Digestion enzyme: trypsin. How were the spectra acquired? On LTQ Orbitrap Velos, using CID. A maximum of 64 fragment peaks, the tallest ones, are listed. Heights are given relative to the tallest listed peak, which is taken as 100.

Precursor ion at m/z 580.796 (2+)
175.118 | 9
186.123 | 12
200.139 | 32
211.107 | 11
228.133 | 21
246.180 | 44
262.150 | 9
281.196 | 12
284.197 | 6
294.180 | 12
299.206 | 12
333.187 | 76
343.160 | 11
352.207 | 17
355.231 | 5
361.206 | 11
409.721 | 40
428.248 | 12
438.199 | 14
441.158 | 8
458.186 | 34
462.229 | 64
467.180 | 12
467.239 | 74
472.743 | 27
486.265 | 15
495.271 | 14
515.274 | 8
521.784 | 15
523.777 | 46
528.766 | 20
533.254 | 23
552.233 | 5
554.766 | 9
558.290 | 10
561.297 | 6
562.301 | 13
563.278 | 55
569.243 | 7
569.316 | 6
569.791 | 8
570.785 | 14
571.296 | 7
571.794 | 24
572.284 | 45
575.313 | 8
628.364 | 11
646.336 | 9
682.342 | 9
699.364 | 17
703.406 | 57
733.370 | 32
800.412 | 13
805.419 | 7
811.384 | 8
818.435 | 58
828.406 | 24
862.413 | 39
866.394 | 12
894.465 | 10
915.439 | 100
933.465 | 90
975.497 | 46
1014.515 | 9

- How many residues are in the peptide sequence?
  Length: 10 residues.

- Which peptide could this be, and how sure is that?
  NLDDKLQ[+0.9840]SAR
Est. probability: 0.99

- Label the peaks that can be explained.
  175.118: y1, 333.187: y3, 462.229: y4, 575.313: y5, 703.406: y6, 352.207: y6^2, 818.435: y7, 409.721: y7^2, 933.465: y8, 467.239: y8^2, 523.777: y9^2, 228.133: b2, 343.160: b3, 458.186: b4, 699.364: b6, 828.406: b7, 915.439: b8, 558.290: y5-17, 211.107: b2-17, 441.158: b4-17, 682.342: b6-17, 811.384: b7-17, 200.139: a2, 800.412: a7, 571.794: p-18^2, 572.284: p-17^2

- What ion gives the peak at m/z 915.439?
  m/z 915.439: b8, the first 8 residues (NLDDKLQS), charge 1+.